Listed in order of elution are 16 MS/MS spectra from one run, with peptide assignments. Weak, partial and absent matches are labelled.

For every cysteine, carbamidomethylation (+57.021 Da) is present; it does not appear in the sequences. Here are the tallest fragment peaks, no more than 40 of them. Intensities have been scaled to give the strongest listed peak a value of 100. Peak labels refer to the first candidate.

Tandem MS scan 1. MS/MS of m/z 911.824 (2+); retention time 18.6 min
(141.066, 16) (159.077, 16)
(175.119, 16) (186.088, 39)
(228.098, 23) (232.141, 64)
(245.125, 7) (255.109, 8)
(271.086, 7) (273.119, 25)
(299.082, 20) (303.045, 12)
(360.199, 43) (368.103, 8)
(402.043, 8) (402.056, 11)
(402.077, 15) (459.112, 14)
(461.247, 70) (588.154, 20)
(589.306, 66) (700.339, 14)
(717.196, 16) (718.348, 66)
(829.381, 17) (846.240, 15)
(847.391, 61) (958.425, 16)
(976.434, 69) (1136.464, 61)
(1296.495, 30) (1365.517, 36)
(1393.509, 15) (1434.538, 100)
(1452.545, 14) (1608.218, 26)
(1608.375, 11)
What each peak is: int(AS-H2O) 141.07 | int(AS) 159.08 | y1 175.12 | b3 186.09 | y2 232.14 | a4 245.13 | b4-H2O 255.11 | b4 273.12 | y3 360.20 | y4 461.25 | y5 589.31 | y6-H2O 700.34 | y6 718.35 | y7-H2O 829.38 | y7 847.39 | y8-H2O 958.43 | y8 976.43 | y9 1136.46 | y10 1296.50 | y11-H3PO4 1365.52 | y12-H3PO4 1452.55
Proposed peptides:
#1 GGASSS[+79.9663]CCEEEQTQGR [high]
#2 GGASS[+79.9663]SCCEEEQTQGR [very low]
Too few site-determining ions to place the modification firmly.
Bonds covered: 12 of 15 | Protein: 18S rRNA aminocarboxypropyltransferase (TSR3, Q9UJK0) | Species: Homo sapiens

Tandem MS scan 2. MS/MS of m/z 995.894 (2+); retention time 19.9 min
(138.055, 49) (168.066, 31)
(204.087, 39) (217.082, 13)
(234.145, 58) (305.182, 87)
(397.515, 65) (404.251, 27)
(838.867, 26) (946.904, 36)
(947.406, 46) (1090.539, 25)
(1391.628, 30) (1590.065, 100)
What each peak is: b2 217.08 | y2 234.15 | y3 305.18 | y4 404.25 | y16-H3PO4++ 838.87 | precursor-H3PO4++ 946.90 | precursor-H3PO4++ isotope 947.41 | y10 1090.54 | y13 1391.63
Proposed peptides:
#1 TDDTS[+79.9663]GEDNDEKEAVASK [moderate]
#2 TDDT[+79.9663]SGEDNDEKEAVASK [very low]
Too few site-determining ions to place the modification firmly.
Protein: Nuclear receptor corepressor 2 (NCOR2, Q9Y618) | Species: Homo sapiens

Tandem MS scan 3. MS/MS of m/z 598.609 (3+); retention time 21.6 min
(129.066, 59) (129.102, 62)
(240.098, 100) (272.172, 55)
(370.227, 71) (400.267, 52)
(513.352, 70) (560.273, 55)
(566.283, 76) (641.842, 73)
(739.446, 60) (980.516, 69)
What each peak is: b2 240.10 | y2 272.17 | y6++ 370.23 | y3 400.27 | y4 513.35 | y12-H3PO4++ 641.84 | y6 739.45 | y9-H3PO4 980.52
Proposed peptides:
#1 [-17.0265]-QQSSSSKGDS[+79.9663]PELKPR [high]
Bonds covered: 5 of 15 | Protein: Disabled homolog 2-interacting protein (DAB2IP, Q5VWQ8) | Species: Homo sapiens

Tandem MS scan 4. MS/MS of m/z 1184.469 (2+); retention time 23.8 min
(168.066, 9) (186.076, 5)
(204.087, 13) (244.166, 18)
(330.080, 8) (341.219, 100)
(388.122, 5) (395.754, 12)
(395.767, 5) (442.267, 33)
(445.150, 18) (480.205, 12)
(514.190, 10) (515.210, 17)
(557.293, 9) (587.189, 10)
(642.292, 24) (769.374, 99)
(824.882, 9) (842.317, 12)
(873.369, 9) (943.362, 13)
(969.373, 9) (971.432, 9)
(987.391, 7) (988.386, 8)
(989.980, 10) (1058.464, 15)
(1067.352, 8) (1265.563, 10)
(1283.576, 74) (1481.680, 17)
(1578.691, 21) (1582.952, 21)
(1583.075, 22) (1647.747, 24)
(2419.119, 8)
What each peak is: y2 244.17 | y3 341.22 | y4 442.27 | int(PQSSD) 515.21 | y5 557.29 | y12++ 642.29 | y7 769.37 | y16++ 873.37 | y9 971.43 | b11-H3PO4 987.39 | b11-H3PO4 isotope 988.39 | y10 1058.46 | b11-H2O 1067.35 | y12-H2O 1265.56 | y12 1283.58 | y14 1481.68 | y16-H3PO4 1647.75
Proposed peptides:
#1 SSGSSGCPS[+79.9663]PTPQSSDPDDTPPK [high]
Bonds covered: 10 of 22 | Protein: Chromobox protein homolog 6 (CBX6, O95503) | Species: Homo sapiens

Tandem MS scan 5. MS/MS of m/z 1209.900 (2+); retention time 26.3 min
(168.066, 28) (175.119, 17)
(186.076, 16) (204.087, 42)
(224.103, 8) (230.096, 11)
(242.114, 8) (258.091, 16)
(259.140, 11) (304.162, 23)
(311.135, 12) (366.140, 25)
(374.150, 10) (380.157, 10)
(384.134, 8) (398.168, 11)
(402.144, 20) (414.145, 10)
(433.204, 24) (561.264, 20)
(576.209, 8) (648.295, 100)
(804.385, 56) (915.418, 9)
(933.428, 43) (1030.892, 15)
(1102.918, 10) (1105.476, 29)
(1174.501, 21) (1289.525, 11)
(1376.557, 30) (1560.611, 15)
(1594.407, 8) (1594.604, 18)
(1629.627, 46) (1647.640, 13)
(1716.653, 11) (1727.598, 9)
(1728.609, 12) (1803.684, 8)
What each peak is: y1 175.12 | b3-H2O 224.10 | int(PC-CO) 230.10 | b3 242.11 | int(PC) 258.09 | y2 304.16 | a4 374.15 | b4-H2O 384.13 | b4 402.14 | y3 433.20 | y4 561.26 | b6 576.21 | y5 648.30 | y7 804.39 | y8-H2O 915.42 | y8 933.43 | y10 1105.48 | y11-H3PO4 1174.50 | y12-H3PO4 1289.53 | y13-H3PO4 1376.56
Proposed peptides:
#1 SGPCSSSS[+79.9663]DSDS[+79.9663]GDEGVSQEER [low]
#2 SGPCSSS[+79.9663]SDSDS[+79.9663]GDEGVSQEER [low]
Too few site-determining ions to place the modification firmly.
Protein: Isoform 2 of NF-kappa-B inhibitor beta (NFKBIB, Q15653-2) | Species: Homo sapiens

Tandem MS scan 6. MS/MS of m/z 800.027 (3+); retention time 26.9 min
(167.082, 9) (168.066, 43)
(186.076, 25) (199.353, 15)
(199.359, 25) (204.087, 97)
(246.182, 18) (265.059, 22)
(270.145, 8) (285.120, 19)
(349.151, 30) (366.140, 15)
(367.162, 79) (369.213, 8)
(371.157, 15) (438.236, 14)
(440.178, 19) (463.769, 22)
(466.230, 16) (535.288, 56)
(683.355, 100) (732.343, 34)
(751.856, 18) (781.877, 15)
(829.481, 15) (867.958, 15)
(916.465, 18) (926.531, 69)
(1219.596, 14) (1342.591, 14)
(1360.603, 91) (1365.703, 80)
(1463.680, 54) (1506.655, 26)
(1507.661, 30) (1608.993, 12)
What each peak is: y2 246.18 | int(PTA) 270.15 | b3-H2O 285.12 | int(PTAV) 369.21 | int(PASD) 371.16 | y8++ 463.77 | y13-H3PO4++ 683.36 | y13++ 732.34 | y14++ 781.88 | y7 829.48 | y8 926.53 | y13-H3PO4 1365.70 | y13 1463.68
Proposed peptides:
#1 SSQPS[+79.9663]PTAVPASDS[+79.9663]PPTKQEVK [very low]
#2 SSQPS[+79.9663]PTAVPAS[+79.9663]DSPPTKQEVK [very low]
#3 SS[+79.9663]QPSPTAVPASDS[+79.9663]PPTKQEVK [very low]
#4 S[+79.9663]SQPSPTAVPASDS[+79.9663]PPTKQEVK [very low]
Too few site-determining ions to place the modification firmly.

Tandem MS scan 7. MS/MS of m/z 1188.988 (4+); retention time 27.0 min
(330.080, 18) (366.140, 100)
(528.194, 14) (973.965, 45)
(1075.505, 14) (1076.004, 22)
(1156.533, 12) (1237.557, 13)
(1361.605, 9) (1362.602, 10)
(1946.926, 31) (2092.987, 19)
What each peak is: no assignments
Proposed peptides: no peptide assigned

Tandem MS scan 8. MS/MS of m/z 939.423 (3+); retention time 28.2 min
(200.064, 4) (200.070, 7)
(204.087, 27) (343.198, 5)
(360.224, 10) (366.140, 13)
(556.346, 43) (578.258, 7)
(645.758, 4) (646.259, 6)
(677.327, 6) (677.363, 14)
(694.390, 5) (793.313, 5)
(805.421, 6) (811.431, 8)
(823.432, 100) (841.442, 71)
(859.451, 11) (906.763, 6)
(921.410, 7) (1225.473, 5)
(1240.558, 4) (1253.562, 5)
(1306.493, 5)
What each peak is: no assignments
Proposed peptides: no peptide assigned

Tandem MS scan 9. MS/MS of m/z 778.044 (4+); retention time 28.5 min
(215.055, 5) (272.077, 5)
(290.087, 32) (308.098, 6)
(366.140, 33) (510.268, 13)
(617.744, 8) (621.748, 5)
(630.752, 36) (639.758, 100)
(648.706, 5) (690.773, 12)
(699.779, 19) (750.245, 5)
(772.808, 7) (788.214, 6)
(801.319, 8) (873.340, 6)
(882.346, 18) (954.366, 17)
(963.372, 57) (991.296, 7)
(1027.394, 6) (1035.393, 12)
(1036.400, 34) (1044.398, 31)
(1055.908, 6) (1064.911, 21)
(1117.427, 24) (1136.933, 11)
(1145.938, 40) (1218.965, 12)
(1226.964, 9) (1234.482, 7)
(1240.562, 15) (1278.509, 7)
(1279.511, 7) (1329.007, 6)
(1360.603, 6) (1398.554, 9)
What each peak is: no assignments
Proposed peptides: no reliable match

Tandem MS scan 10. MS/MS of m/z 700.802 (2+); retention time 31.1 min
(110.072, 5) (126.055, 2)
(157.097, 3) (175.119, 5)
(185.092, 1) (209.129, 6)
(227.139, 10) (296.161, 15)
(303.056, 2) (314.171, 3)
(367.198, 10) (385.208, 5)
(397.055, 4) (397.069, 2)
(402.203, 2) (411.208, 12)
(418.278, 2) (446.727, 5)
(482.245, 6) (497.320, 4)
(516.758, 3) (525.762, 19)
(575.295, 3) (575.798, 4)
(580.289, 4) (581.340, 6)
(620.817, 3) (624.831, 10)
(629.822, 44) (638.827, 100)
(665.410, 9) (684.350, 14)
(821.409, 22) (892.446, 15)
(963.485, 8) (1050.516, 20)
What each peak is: no assignments
Proposed peptides: unidentified

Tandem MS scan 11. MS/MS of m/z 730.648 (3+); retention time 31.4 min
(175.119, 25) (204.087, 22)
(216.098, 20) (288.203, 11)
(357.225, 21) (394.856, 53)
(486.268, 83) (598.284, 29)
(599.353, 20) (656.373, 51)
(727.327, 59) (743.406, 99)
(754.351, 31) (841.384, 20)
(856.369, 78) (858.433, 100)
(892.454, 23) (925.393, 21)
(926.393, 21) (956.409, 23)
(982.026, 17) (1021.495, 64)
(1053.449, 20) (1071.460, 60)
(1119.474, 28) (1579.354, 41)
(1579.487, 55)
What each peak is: y1 175.12 | int(SQ) 216.10 | y2 288.20 | y3-H3PO4 357.23 | y4-H3PO4 486.27 | b6 598.28 | y5-H3PO4 599.35 | y6-H3PO4 656.37 | b7 727.33 | y7-H3PO4 743.41 | y6 754.35 | y7 841.38 | b8 856.37 | y8-H3PO4 858.43 | b9-H2O 925.39 | b9-H2O isotope 926.39 | y8 956.41 | y9-H3PO4 1021.50 | b10-H2O 1053.45 | b10 1071.46 | y9 1119.47
Proposed peptides:
#1 KGPDEAEESQYDSGIES[+79.9663]LR [very high]
Bonds covered: 9 of 18 | Protein: NF-kappa-B inhibitor epsilon (NFKBIE, O00221) | Species: Homo sapiens

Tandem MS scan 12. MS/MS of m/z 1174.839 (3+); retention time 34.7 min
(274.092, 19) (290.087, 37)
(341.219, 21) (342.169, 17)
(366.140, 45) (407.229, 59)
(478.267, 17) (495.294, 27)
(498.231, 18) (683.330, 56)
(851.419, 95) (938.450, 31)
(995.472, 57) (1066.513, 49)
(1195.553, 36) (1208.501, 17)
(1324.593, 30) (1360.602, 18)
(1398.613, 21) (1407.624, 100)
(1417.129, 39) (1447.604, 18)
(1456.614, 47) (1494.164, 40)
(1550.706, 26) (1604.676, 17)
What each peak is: b3 341.22 | y6++ 342.17 | b5-H2O 495.29 | y6 683.33 | y8 851.42 | y9 938.45 | y10 995.47 | y11 1066.51 | y12 1195.55 | y22-NH3++ 1208.50 | y13 1324.59 | y28-H3PO4++ 1456.61 | y15 1604.68
Proposed peptides:
#1 QVLTAPGS[+79.9663]AGQPRSEDEDS[+79.9663]LEEAGSPAPGPCPR [very low]
#2 QVLTAPGSAGQPRS[+79.9663]EDEDS[+79.9663]LEEAGSPAPGPCPR [very low]
#3 QVLTAPGS[+79.9663]AGQPRS[+79.9663]EDEDSLEEAGSPAPGPCPR [very low]
Too few site-determining ions to place the modification firmly.
Protein: Kelch domain-containing protein 4 (KLHDC4, Q8TBB5) | Species: Homo sapiens

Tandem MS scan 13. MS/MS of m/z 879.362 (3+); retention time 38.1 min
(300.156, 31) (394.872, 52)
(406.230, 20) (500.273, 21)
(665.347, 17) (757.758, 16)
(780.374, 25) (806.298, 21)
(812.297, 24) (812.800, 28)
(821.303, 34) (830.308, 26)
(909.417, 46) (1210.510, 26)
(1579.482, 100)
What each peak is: b3 300.16 | y4 406.23 | b5 500.27 | y7 665.35 | y8 780.37 | y9 909.42 | y12 1210.51
Proposed peptides:
#1 ALDISLSS[+79.9663]GEEDEGDEEDSTAGTTK [low]
#2 ALDISLS[+79.9663]SGEEDEGDEEDSTAGTTK [low]
Too few site-determining ions to place the modification firmly.
Protein: pre-rRNA 2'-O-ribose RNA methyltransferase FTSJ3 (FTSJ3, Q8IY81) | Species: Homo sapiens

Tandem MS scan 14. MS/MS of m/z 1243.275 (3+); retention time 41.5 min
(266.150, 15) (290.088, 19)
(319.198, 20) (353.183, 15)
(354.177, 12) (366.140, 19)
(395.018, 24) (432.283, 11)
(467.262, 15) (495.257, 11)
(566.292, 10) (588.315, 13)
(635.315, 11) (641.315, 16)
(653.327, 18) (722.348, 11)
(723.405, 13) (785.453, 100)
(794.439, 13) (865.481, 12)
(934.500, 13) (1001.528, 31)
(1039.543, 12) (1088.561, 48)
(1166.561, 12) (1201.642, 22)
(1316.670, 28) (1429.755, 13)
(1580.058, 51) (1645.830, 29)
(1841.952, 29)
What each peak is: int(PPA) 266.15 | y3 319.20 | int(SPPA) 353.18 | int(PQQ) 354.18 | y4 432.28 | int(PQQL) 467.26 | int(PPASAA) 495.26 | int(PVSELD) 641.32 | b8 723.41 | y7 785.45 | b9 794.44 | b10 865.48 | b11-H2O 934.50 | y9 1001.53 | b12 1039.54 | y10 1088.56 | y11 1201.64 | y12 1316.67 | y13 1429.76 | y15 1645.83 | y17 1841.95
Proposed peptides:
#1 LVSPPASAAASSPSSSPS[+79.9663]PQPVSELDLSSEPQQLTAK [very low]
#2 LVSPPASAAASSPSSS[+79.9663]PSPQPVSELDLSSEPQQLTAK [very low]
#3 LVSPPASAAASSPSS[+79.9663]SPSPQPVSELDLSSEPQQLTAK [very low]
#4 LVSPPASAAASSPS[+79.9663]SSPSPQPVSELDLSSEPQQLTAK [very low]
Too few site-determining ions to place the modification firmly.

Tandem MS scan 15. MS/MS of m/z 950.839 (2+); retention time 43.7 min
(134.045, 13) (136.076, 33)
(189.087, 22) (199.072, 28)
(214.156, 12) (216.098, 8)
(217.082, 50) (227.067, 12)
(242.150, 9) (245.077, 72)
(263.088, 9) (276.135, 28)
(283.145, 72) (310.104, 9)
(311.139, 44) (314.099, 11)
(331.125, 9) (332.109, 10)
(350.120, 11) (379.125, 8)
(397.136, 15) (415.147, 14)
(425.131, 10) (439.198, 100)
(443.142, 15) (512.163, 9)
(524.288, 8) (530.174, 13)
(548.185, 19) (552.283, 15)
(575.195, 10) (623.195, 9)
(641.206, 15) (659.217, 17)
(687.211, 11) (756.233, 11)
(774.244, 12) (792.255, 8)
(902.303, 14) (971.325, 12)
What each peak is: y1 134.05 | immonium Y 136.08 | int(ES-CO) 189.09 | int(ES-H2O) 199.07 | int(QI-CO) 214.16 | int(SQ) 216.10 | int(ES) 217.08 | int(QI) 242.15 | y2-H2O 245.08 | y2 263.09 | int(FQ) 276.14 | a2 283.15 | b2 311.14 | int(SQD) 331.13 | y3-H2O 332.11 | y3 350.12 | b3 439.20 | a4 524.29 | y5-H3PO4 548.19 | b4 552.28 | y7-H3PO4 792.26
Proposed peptides:
#1 YFQISQDEDES[+79.9663]ESED [high]
#2 YFQISQDEDESES[+79.9663]ED [very low]
#3 YFQIS[+79.9663]QDEDESESED [very low]
Too few site-determining ions to place the modification firmly.
Bonds covered: 6 of 14 | Protein: Ribosomal protein eL22-like (RPL22L1, Q6P5R6) | Species: Homo sapiens

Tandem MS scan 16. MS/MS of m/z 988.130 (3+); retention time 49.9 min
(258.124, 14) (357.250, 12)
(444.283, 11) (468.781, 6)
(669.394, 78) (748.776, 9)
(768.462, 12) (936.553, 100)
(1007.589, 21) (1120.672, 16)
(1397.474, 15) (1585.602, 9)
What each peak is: int(AW) 258.12 | y3 357.25 | y4 444.28 | y9++ 468.78 | y6 669.39 | y7 768.46 | y9 936.55 | y10 1007.59 | y11 1120.67 | b13-H2O 1397.47 | b15 1585.60
Proposed peptides:
#1 S[+79.9663]GEVDATSDQEESVAWALAPAVPQSPLK [very low]
#2 SGEVDATS[+79.9663]DQEESVAWALAPAVPQSPLK [very low]
#3 SGEVDATSDQEES[+79.9663]VAWALAPAVPQSPLK [very low]
#4 SGEVDAT[+79.9663]SDQEESVAWALAPAVPQSPLK [very low]
Too few site-determining ions to place the modification firmly.
Protein: Holliday junction recognition protein (HJURP, Q8NCD3) | Species: Homo sapiens

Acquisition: Sample from Homo sapiens. The study examines how the DNA double strand break inducer etoposide changes phosphorylation of the NF-kB subunit RelA and its binding partners over time in U2OS cells. HA-RelA was immunoprecipitated from cells treated with etoposide for 30, 60 or 120 min or with DMSO vehicle, with three biological replicates each. Phosphopeptides were then quantified label-free. HA-RelA U2OS lysates; anti-HA magnetic bead IP, RapiGest elution, trypsin digestion, TiO2 phosphopeptide enrichment; nanoLC C18 80 min gradient on Q Exactive HF, DDA top 10. The sample: strain: U2OS; material: cells; genotype: stable HA-RelA expression; treatment: vehicle (DMSO); dose: 0.1% DMSO; time: 120 min; medium: DMEM with 10% FBS; extract: anti-HA RelA immunoprecipitation, TiO2 phosphopeptide enrichment. Digestion enzyme: trypsin. Which instrument and fragmentation? Q Exactive HF and HCD.